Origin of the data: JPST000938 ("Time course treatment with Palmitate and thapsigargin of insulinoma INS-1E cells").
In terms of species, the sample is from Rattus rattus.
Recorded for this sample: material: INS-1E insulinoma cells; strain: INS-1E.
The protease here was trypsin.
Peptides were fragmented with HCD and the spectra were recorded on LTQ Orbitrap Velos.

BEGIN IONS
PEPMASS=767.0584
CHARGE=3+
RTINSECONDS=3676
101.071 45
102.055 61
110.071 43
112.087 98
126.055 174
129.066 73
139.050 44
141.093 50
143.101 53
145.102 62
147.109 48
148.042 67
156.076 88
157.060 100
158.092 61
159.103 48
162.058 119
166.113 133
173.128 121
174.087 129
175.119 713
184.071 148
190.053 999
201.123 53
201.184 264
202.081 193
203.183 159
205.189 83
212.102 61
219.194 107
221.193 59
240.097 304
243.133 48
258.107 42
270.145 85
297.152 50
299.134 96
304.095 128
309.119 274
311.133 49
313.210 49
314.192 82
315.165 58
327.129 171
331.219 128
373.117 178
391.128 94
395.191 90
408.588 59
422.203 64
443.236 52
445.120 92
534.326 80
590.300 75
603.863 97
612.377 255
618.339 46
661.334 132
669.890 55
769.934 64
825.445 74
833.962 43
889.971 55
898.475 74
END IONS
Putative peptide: (ac)-M(ox)NSLEQAEDLK(itraq8)AFERR - 99%
PTMs: acetylation on the N-terminus, oxidation on M1 and an iTRAQ 8-plex tag on K11
Formula: C90[13C]7H159N28[15N]O33S
Theoretical neutral mass: 2298.1581 Da
Matched intensity: 67%
Bond coverage: 10 of 15
Residues the ladder does not order: A7-E8, L10-E14
Peak annotations:
175.12 y1
331.22 y2
166.11 y2++
612.38 y7++
669.89 y8++
769.93 y10++
833.96 y11++
898.48 y12++
190.05 b1
304.10 b2
391.13 b3
158.09 y1-NH3
313.21 y2-H2O
314.19 y2-NH3
443.24 y3-NH3
590.30 y4-NH3
661.33 y5-NH3
603.86 y7-NH3++
825.45 y11-NH3++
889.97 y12-NH3++
240.10 b2-CH4SO
327.13 b3-CH4SO
373.12 b3-H2O
162.06 a1
173.13 internal-SL-CO
174.09 internal-NS-CO
184.07 internal-NS-H2O
201.12 internal-SL
202.08 internal-NS
243.13 internal-LE
258.11 internal-EQ
297.15 internal-NSL-H2O
315.17 internal-NSL
101.07 immonium Q
102.06 immonium E
112.09 immonium R-NH3